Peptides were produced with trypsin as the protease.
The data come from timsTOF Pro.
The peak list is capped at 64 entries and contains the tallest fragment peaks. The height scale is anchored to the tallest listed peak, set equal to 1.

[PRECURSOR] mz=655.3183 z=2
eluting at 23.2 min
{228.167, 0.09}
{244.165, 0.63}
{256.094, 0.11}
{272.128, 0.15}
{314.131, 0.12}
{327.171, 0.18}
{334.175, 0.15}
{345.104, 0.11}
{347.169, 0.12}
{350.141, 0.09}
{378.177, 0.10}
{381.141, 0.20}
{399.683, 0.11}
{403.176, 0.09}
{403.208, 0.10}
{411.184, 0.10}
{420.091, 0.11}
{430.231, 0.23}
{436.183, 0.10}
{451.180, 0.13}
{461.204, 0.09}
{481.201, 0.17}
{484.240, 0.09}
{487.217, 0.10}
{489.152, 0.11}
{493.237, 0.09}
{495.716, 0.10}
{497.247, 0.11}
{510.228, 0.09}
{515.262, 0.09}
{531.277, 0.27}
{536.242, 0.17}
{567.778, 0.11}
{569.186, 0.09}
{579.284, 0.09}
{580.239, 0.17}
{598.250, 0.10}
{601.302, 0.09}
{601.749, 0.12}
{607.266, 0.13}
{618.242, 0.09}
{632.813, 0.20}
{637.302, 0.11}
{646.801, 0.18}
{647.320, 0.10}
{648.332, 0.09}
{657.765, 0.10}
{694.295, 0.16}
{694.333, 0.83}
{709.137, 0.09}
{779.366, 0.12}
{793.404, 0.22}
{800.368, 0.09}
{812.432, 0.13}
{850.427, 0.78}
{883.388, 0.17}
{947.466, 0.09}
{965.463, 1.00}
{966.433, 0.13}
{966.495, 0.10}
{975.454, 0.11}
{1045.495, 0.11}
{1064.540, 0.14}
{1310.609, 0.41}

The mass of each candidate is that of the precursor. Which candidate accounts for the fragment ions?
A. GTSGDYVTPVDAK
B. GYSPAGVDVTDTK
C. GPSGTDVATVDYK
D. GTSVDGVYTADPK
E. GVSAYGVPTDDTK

(D)
Number of matched b and y ions: 1 for A, 1 for B, 0 for C, 9 for D and 1 for E.

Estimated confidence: secure
Identified fragments: 244.17 = y2 | 327.17 = b4-H2O | 430.23 = y4 | 451.18 = YTAD internal | 531.28 = y5 | 567.78 = y11-NH3^2+ | 646.80 = precursor-NH3^2+ | 694.33 = y6 | 779.37 = b8 | 793.40 = y7 | 850.43 = y8 | 947.47 = y9-H2O | 965.46 = y9 | 1064.54 = y10